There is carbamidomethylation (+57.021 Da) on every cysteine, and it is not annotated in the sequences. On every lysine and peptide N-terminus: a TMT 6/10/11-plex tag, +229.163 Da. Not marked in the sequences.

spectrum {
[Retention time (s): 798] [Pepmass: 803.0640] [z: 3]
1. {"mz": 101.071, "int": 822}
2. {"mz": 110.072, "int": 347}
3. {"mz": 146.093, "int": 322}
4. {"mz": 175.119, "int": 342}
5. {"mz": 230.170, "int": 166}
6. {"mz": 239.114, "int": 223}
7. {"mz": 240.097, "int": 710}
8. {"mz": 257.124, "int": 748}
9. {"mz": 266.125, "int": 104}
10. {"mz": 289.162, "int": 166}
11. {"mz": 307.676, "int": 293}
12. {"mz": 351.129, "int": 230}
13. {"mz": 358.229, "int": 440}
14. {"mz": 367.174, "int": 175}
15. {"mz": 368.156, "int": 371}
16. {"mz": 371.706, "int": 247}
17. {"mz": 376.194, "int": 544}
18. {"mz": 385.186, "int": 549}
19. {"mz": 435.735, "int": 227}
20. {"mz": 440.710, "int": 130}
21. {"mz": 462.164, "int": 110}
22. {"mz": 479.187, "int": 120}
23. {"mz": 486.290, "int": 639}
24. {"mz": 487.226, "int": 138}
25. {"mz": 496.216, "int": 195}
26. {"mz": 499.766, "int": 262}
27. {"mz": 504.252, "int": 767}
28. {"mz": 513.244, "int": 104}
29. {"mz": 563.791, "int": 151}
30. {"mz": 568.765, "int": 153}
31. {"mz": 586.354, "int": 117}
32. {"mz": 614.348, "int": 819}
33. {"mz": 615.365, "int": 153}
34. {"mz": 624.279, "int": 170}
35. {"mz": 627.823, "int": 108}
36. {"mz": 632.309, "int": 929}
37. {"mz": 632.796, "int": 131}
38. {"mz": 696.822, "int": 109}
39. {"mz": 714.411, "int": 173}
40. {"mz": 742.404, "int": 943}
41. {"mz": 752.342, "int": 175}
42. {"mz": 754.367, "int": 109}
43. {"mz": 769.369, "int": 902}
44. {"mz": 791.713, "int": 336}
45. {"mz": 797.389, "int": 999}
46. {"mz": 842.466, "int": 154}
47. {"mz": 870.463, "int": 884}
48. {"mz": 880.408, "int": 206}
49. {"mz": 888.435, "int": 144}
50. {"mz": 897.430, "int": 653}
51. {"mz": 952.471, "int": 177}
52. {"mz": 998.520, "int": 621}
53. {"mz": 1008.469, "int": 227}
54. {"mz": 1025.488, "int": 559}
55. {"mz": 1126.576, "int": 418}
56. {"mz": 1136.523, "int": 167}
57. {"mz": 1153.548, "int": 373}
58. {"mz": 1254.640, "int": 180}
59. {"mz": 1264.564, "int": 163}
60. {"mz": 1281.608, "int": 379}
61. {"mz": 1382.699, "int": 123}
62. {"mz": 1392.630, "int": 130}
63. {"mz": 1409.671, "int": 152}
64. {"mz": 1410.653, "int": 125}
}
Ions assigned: 175.119 y1 +R, 289.162 y2 +N, 376.194 y3 +S, 504.252 y4 +Q, 632.309 y5 +Q, 769.369 y6 +H, 385.186 y6(2+), 897.430 y7 +Q, 1025.488 y8 +Q, 513.244 y8(2+), 1153.548 y9 +Q, 1281.608 y10 +Q, 1409.671 y11 +Q, 358.229 b1 +Q, 486.290 b2 +Q, 614.348 b3 +Q, 742.404 b4 +Q, 870.463 b5 +Q, 998.520 b6 +Q, 1126.576 b7 +Q, 1254.640 b8 +Q, 1382.699 b9 +Q, 888.435 b12(2+) +QQH, 952.471 b13(2+) +Q, 487.226 y4-NH3, 752.342 y6-NH3, 880.408 y7-NH3, 440.710 y7-NH3(2+), 1008.469 y8-NH3, 1136.523 y9-NH3, 568.765 y9-NH3(2+), 632.796 y10-NH3(2+), 1392.630 y11-NH3, 696.822 y11-NH3(2+), 586.354 a3, 714.411 a4, 842.466 a5, 797.389 parent-NH3(3+), 257.124 int QQ, 266.125 int QH, 101.071 immonium Q, 110.072 immonium H, 230.170 cleaved tag
Sequence: QQQQQQQQQQQHQQSNR
Probability correct: 99%
Competing matches: none in contention
Mods: only the fixed ones
Precursor error: +0.1 ppm
Bonds covered: 16 of 16
Protein: GRB10-interacting GYF protein 2 (Gigyf2, Q6Y7W8)
Position in protein: 1018-1034
Organism: Mus musculus
Measured neutral mass: 2406.170 Da
Residues the ladder does not order: none

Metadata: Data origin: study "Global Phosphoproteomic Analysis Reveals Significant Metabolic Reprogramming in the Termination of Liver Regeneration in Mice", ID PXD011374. The origin of the sample is Mus musculus. Conditions of this sample: material: liver; extract: phosphopeptides (IMAC enrichment). Digestion: trypsin. Fragmentation was carried out by HCD, with Q Exactive Plus as the instrument.